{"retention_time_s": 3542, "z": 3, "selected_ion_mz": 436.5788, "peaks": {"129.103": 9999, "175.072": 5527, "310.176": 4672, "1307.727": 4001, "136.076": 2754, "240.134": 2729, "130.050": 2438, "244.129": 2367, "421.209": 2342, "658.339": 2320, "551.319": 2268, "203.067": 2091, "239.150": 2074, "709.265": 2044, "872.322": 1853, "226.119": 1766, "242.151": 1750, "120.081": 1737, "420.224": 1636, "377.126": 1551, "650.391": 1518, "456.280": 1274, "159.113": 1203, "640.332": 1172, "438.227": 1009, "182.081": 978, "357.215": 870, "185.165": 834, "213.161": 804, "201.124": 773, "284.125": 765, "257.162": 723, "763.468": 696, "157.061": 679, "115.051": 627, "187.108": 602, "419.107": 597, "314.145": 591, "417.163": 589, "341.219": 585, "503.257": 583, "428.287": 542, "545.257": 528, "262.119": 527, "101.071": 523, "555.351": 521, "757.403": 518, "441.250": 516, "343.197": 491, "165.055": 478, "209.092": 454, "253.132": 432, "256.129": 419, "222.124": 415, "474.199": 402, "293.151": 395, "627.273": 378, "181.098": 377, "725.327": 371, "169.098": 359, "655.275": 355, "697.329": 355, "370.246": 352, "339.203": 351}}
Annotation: 182.081 y1 +Y; 310.176 y2 +K; 438.227 y3 +Q; 551.319 y4 +I; 650.391 y5 +V; 763.468 y6 +I; 203.067 b2 +DS; 417.163 b4 +VD; 545.257 b5 +K; 658.339 b6 +I; 757.403 b7 +V; 293.151 y2-NH3; 420.224 y3-H2O; 421.209 y3-NH3; 284.125 b3-H2O; 640.332 b6-H2O; 175.072 a2; 1307.727 parent; 341.219 internal VIQ; 343.197 internal VDK; 357.215 internal DKI; 370.246 internal IQK; 456.280 internal VDKI; 101.071 Q immonium; 136.076 Y immonium
Interpretation: DSVDKIVIQKY
Match probability: 99%
Modifications: none; Elemental formula: C59H98N14O19; Monoisotopic mass: 1306.7133 Da; Mass error: +1.0 ppm; Cleavages seen: 8 of 10; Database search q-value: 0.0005; Precursor neutral mass: 1306.715 Da

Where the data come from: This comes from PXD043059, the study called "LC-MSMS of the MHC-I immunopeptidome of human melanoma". The sample material stems from Homo sapiens. Sample conditions: extract: MHC class I immunoprecipitated peptides. Measurement was carried out with no protease digestion. The experiment used orbitrap as its mass spectrometer.